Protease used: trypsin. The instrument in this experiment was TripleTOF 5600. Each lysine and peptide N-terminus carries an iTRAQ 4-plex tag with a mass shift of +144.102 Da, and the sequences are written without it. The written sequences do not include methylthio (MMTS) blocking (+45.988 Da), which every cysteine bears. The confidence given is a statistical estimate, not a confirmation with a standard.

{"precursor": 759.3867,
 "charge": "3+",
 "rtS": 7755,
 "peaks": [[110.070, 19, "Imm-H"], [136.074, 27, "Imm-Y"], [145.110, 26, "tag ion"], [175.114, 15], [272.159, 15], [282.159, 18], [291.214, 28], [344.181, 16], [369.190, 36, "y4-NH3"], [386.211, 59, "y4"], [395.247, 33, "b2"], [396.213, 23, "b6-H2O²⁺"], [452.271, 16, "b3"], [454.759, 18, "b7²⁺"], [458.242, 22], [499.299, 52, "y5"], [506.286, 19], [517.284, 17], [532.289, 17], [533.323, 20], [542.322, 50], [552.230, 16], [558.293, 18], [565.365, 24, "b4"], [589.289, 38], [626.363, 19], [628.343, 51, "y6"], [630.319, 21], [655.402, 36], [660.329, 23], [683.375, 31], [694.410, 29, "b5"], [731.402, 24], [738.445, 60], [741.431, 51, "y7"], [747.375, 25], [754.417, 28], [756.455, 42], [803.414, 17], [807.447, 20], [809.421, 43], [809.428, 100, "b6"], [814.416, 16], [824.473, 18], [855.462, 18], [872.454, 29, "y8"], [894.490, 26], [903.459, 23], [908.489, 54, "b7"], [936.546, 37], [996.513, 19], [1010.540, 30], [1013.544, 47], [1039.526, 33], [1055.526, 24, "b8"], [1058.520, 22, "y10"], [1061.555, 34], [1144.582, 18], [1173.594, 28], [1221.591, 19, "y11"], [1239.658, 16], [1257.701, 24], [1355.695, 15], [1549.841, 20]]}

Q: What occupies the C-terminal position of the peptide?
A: It is arginine (R).

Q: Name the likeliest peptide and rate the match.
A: IHGLEDVM(+15.99)YGEMLELPGGR, probability 99%